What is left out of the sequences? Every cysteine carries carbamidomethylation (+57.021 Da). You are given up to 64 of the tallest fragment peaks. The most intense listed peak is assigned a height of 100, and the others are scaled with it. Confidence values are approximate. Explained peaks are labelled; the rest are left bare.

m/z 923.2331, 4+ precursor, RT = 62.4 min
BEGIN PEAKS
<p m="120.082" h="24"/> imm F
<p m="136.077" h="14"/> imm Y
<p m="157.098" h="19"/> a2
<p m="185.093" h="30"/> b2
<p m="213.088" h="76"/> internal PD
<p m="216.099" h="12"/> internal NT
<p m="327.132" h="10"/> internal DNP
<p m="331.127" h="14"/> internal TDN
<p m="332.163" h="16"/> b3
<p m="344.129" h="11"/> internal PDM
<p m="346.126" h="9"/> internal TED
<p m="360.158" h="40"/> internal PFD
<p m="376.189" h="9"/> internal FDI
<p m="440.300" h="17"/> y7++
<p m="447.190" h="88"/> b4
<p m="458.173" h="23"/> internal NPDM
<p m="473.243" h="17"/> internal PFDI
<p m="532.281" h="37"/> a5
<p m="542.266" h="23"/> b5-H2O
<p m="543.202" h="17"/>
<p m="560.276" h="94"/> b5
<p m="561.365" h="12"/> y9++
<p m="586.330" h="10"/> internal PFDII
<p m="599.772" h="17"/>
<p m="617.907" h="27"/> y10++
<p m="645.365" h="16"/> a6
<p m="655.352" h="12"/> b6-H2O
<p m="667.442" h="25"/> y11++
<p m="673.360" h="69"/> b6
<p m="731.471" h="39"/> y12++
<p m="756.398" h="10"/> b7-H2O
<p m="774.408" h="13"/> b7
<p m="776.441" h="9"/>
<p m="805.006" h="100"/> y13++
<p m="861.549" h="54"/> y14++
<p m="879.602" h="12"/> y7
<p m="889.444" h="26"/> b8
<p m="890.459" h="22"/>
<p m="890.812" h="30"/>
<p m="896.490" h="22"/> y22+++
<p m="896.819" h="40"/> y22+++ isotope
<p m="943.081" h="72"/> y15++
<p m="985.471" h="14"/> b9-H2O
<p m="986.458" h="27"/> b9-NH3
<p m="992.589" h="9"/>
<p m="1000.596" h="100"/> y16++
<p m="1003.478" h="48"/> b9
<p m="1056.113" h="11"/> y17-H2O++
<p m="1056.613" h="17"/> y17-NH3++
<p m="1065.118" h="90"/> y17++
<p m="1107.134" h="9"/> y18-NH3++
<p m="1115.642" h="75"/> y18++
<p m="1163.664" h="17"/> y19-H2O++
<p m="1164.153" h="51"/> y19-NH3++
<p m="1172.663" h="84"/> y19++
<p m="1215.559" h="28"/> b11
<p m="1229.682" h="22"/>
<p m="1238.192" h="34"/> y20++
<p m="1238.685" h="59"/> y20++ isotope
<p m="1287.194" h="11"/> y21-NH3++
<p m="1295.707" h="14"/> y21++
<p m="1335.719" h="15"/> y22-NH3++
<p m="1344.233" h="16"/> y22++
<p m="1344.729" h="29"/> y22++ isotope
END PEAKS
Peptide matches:
#1 SPFDIITDNPDMNTEDYLFQVILEKPIRIPR - 95%
PTMs: none
Elemental formula: C167H261N41O51S
Bond coverage: 22 of 30
Organism: Homo sapiens
Observed mass: 3688.903 Da

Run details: The sample originates from Homo sapiens. Proteins were subjected to digestion with trypsin. Fragmentation was carried out by HCD.